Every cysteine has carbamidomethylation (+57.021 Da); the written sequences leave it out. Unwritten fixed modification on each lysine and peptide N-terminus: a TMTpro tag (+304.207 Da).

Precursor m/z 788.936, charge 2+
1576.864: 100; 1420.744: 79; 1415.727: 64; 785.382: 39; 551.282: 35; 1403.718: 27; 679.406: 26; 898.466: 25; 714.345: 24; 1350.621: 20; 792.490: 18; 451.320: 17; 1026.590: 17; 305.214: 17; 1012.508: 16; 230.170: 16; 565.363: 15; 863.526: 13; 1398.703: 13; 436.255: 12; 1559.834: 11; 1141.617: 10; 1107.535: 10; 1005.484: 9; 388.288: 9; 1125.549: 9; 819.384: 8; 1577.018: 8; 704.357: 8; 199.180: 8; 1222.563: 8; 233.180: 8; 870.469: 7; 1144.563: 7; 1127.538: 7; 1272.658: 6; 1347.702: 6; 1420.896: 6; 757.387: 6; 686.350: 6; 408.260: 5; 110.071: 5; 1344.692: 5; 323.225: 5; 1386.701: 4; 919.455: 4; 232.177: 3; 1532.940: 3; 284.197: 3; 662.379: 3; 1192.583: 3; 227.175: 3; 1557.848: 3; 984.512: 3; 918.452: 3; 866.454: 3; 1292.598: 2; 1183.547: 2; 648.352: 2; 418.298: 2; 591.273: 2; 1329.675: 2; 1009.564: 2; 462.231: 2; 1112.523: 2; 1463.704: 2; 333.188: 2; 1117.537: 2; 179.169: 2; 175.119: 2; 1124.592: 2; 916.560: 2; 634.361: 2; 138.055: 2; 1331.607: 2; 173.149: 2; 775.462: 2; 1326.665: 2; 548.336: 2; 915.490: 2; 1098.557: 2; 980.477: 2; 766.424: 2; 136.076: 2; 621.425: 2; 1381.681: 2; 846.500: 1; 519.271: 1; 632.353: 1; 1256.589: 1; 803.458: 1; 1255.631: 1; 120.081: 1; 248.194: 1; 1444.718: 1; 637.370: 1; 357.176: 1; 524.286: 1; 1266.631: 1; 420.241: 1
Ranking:
1. MDYALNNK (prob. 0.99)
Modifications: only the fixed ones
Formula: C57[13C]14H115N13[15N]4O20S
Calculated mass: 1575.8576 Da
Backbone bonds with an ion: 7 of 7
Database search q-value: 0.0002
Protein match: Rap guanine nucleotide exchange factor 4 (Rapgef4, D3KR63)
Position in protein: 567-574
Organism: Rattus norvegicus
Observed mass: 1575.857 Da
Order not shown by the fragments: none
Explained peaks: 1576.86 [p+], 785.38 [b4+], 551.28 [b2+], 679.41 [y3+], 898.47 [b5+], 714.35 [b3+], 792.49 [y4+], 451.32 [y1+], 1026.59 [y6+], 305.21 [whole tag], 1012.51 [b6+], 565.36 [y2+], 863.53 [y5+], 436.26 [b1+], 1141.62 [y7+], 870.47 [a5+], 757.39 [a4+], 686.35 [a3+], 408.26 [a1+], 662.38 [y3-NH3+], 984.51 [a6+], 1009.56 [y6-NH3+], 462.23 [internal-YALN], 1124.59 [y7-NH3+], 775.46 [y4-NH3+], 548.34 [y2-NH3+], 136.08 [Imm-Y], 846.50 [y5-NH3+]

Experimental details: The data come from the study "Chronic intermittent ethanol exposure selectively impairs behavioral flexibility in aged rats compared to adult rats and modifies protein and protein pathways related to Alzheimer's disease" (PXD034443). Sampled organism(s): Rattus norvegicus. The sample: material: hippocampus; time: young adult (8 weeks old at start); tmt mix: ethanol gavage and water gavage rats; fraction: 7. Enzymatic digestion was performed using trypsin. The mass spectrometer was Q Exactive HF.